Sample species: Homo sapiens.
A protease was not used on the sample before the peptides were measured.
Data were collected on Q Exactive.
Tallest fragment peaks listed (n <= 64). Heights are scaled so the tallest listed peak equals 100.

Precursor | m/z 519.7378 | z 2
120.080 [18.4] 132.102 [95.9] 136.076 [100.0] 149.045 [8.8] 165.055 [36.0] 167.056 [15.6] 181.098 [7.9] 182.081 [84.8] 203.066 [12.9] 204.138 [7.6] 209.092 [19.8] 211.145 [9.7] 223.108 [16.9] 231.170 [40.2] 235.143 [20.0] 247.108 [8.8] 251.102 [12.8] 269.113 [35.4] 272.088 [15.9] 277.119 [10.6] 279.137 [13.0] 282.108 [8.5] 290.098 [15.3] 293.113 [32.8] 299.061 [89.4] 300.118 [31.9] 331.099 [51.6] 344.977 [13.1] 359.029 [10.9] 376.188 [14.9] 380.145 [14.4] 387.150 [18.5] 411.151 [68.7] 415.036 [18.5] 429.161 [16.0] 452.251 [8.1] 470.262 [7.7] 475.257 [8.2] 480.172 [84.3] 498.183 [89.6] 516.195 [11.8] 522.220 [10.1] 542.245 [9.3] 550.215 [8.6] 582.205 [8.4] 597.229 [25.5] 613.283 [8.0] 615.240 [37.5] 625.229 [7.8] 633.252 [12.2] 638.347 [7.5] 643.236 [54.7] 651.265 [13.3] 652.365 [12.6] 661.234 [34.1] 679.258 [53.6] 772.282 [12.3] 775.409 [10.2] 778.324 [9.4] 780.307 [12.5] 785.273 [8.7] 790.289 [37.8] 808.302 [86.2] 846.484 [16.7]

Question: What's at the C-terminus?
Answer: Leucine or isoleucine (L/I).

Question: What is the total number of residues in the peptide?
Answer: The peptide has 9 residues.

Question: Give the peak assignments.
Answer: y1 +L at 132.102, y2 +V at 231.170, b4 at 429.161, b5 +S at 516.195, b6 +Y at 679.258, b7 +E at 808.302, b2-H2O at 209.092, b4-H2O at 411.151, b5-H2O at 498.183, b7-H2O at 790.289, a6 at 651.265, a7 at 780.307, int(SDS-H2O) at 272.088, int(PSD-H2O) at 282.108, int(SDS) at 290.098, int(PSD) at 300.118, int(SYE) at 380.145, int(PSDS) at 387.150, int(PSDSY) at 550.215, Imm-Y at 136.076

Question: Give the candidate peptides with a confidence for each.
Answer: EPSDSYEVL (confidence 99%)

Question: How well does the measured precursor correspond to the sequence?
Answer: We calculate m/z 519.7349, so the error is +5.5 ppm.